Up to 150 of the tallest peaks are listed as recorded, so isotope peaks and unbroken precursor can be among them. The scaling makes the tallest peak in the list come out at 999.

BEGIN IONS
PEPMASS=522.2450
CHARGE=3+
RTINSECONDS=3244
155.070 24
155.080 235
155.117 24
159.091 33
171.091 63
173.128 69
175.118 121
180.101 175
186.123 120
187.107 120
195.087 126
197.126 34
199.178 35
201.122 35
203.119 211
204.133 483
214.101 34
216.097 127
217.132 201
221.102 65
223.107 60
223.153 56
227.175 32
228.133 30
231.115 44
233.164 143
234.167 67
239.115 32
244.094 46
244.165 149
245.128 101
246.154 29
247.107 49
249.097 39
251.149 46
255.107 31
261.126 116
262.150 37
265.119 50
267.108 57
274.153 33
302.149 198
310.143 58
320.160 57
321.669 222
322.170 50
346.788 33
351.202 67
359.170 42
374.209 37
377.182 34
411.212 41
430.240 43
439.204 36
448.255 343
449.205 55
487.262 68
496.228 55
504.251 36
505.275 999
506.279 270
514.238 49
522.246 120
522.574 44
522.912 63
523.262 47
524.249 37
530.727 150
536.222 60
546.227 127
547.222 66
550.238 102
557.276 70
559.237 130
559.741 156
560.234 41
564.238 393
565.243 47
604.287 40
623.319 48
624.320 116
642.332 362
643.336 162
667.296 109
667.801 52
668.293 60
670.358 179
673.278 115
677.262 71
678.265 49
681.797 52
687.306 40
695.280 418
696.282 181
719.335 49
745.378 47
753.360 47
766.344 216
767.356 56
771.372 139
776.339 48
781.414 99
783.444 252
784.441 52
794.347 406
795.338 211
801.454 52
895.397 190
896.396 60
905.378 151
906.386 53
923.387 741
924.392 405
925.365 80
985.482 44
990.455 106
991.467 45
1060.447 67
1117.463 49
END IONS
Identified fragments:
ion	m/z
y2	204.133
y3	351.202
y4	448.255
y5	505.275
y6	642.332
y6²⁺	321.669
y7	771.372
b4	564.238
b5	695.280
b6	794.347
b7	923.387
b8	1060.447
b8²⁺	530.727
b9	1117.463
b9²⁺	559.237
y2-H2O	186.123
y2-NH3	187.107
y4-H2O	430.240
y7-H2O	753.360
y7-H2O²⁺	377.182
b4-H2O	546.227
b5-H2O	677.262
b6-H2O	776.339
b7-H2O	905.378
b9-H2O²⁺	550.238
a2	265.119
a7	895.397
p³⁺	522.246
int GP	155.080
int HG	195.087
int MV-CO	203.119
int PF-CO	217.132
int MV	231.115
int EH-CO	239.115
int PF	245.128
int EH-H2O	249.097
int EH	267.108
int GPF	302.149
int GPFG	359.170
int HGPF	439.204
y6²⁺ iso1	322.170
y5 iso1	506.279
b9²⁺ iso1	559.741
b4 iso1	565.243
y6 iso1	643.336
b5-H2O iso1	678.265
b5 iso1	696.282
a7 iso1	896.396
b7-H2O iso1	906.386
b7 iso1	924.392
Rank 1: EYRDMVEHGPFGK - very high, 99%
Modifications: none; Chemical formula: C69H101N19O21S; Theoretical neutral mass: 1563.7140 Da; Mass error: -0.5 ppm; Bonds covered: 8 of 12; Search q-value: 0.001; Neutral mass: 1563.713 Da

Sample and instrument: The specimen is from Nitrospira marina Nb-295. Sample details: strain: Nb-295; material: cells. enzyme=trypsin. Spectra were acquired on Q Exactive.